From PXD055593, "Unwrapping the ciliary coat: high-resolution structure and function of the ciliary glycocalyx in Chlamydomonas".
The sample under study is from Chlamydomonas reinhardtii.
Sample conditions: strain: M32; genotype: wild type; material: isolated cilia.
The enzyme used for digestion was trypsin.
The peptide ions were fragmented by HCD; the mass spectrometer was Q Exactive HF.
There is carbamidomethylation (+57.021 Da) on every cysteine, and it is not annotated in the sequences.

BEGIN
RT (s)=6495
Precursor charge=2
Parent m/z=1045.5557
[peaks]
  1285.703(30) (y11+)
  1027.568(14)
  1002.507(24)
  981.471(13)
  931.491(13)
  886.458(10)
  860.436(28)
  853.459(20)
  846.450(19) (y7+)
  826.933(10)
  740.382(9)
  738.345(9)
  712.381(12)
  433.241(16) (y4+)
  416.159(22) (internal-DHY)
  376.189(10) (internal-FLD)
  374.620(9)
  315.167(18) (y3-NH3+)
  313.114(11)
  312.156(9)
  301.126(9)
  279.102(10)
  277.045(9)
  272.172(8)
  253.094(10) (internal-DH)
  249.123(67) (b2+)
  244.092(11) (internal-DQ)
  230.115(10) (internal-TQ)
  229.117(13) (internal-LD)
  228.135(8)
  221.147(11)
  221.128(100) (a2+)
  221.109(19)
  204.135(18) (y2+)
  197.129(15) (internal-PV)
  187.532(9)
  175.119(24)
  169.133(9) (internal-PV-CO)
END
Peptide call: TFLDQSLPVKDHYLTQGK
Probability: 90%
Lower-ranked matches: none close
PTMs: none
Precursor mass error: +6.0 ppm
Explained intensity: 55%
Bonds covered: 5 of 17
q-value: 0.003
Neutral mass: 2089.097 Da
Residues whose order the peaks leave open: T1-F2, L3-L7, P8-D11, H12-L14, T15-Q16, G17-K18